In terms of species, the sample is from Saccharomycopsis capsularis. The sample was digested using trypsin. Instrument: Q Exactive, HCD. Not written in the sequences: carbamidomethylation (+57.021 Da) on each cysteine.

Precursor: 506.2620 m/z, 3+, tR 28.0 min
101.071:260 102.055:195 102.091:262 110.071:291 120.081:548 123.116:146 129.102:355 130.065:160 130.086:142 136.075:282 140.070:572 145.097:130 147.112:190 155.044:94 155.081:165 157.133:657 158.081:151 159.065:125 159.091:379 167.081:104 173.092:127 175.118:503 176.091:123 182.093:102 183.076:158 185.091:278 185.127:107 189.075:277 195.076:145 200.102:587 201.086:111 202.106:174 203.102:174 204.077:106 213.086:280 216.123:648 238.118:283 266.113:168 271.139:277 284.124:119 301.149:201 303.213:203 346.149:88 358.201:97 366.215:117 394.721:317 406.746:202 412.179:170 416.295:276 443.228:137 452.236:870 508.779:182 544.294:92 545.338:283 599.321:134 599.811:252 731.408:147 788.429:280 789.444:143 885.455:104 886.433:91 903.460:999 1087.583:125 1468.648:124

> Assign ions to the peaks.
903.460 = y7 | 452.236 = y7++ | 157.133 = AI-CO internal | 200.102 = AQ internal | 175.118 = y1 | 159.091 = imm(W) | 394.721 = y6++ | 545.338 = y4 | 213.086 = b2-H2O | 788.429 = y6 | 271.139 = AQA internal | 416.295 = y3 | 101.071 = imm(Q) | 599.811 = y10-NH3++ | 303.213 = y2 | 301.149 = TAQ internal | 102.055 = a1 | 508.779 = y8++ | 203.102 = a2 | 412.179 = b4-H2O | 155.081 = TA-H2O internal | 731.408 = y5 | 443.228 = y7-H2O++ | 599.321 = y10-H2O++ | 145.097 = TA-CO internal | 173.092 = TA internal | 1087.583 = y9 | 284.124 = b3-H2O | 366.215 = y5++ | 185.127 = AI internal | 885.455 = y7-H2O | 544.294 = y9++ | 886.433 = y7-NH3

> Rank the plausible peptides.
ETAQAIN[Deamidated]GWELKR - 99%

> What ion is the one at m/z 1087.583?
m/z 1087.583 corresponds to y9, i.e. the last 9 residues (AINGWELKR), charge 1+.

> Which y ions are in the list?
y1, y2, y3, y4, y5, y6, y7, y8 and y9.